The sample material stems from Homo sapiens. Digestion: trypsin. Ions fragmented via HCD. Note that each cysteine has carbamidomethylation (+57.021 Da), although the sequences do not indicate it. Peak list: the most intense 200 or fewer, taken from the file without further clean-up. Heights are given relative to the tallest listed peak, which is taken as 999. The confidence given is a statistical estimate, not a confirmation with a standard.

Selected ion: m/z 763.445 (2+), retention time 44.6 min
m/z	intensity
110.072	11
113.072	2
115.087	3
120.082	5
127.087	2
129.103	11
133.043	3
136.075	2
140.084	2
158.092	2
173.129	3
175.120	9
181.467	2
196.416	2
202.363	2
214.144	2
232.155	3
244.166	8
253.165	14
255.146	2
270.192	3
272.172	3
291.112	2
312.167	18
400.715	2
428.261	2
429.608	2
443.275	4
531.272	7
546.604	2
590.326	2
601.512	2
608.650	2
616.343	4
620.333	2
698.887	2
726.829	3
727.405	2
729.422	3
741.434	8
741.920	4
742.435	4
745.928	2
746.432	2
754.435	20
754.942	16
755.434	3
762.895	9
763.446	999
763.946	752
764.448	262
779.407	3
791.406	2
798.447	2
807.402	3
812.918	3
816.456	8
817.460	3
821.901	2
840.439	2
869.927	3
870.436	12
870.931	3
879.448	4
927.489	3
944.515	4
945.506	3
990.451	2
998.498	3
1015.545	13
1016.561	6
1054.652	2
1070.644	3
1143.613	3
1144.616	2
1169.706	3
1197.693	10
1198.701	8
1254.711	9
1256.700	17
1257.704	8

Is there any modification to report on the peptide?
No modification to report.

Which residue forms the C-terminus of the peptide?
Arginine, symbol R.

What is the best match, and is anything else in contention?
LRLQAQSLSTVGPR [0.99]

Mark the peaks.
158.092 y1-NH3
175.120 y1
253.165 b2-NH3
255.146 y2-NH3
270.192 b2
272.172 y2
312.167 y3-NH3
428.261 y4
616.343 y6
620.333 y12-NH3(2+)
729.422 y7
754.435 prec-H2O(2+)
754.942 prec-H2O(2+) iso1
763.446 prec(2+)
763.946 prec(2+) iso1
764.448 prec(2+) iso2
798.447 y8-H2O
816.456 y8
817.460 y8 iso1
927.489 y9-NH3
944.515 y9
1015.545 y10
1143.613 y11
1144.616 y11 iso1
1169.706 a11
1197.693 b11
1198.701 b11 iso1
1254.711 b12
1256.700 y12
1257.704 y12 iso1

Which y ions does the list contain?
y1, y2, y4, y6, y7, y8, y9, y10, y11 and y12.

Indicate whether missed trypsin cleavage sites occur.
missed=1; after R2.

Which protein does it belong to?
U4/U6.U5 tri-snRNP-associated protein 1 (SART1, O43290), residues 372 to 385.

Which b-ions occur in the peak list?
b2, b11 and b12.